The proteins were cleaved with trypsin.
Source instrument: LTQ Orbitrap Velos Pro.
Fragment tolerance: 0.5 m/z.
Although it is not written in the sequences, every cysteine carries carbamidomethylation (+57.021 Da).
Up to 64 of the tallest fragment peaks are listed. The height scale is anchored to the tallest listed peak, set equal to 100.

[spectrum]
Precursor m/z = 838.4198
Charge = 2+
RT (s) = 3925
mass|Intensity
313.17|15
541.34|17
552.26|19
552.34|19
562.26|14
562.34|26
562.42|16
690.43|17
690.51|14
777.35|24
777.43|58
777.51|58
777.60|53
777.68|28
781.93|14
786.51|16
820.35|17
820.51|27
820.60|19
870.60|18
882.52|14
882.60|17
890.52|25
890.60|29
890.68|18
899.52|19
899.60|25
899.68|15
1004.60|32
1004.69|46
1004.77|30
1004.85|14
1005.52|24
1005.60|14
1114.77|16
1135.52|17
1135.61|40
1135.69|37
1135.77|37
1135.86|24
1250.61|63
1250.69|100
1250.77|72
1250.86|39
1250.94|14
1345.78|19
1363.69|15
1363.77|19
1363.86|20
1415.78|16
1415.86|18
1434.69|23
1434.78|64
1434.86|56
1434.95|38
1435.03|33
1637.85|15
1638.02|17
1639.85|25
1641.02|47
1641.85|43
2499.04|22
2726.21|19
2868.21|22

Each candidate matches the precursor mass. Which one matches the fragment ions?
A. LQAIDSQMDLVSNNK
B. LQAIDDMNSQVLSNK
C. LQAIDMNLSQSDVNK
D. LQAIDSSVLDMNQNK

Candidate C: LQAIDMNLSQSDVNK. The b and y ion matches total 8 for A, 8 for B, 16 for C and 8 for D.

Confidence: 99%
Peaks accounted for: b3 313.17, b5 541.34, y5 562.34, y6 690.43, y7 777.43, y14^2 781.93, b7 786.51, b8-NH3 882.60, y8 890.60, b8 899.60, y9 1004.69, b10 1114.77, y10 1135.61, y11 1250.69, y12-H2O 1345.78, y12 1363.86, b13 1415.86, y13 1434.78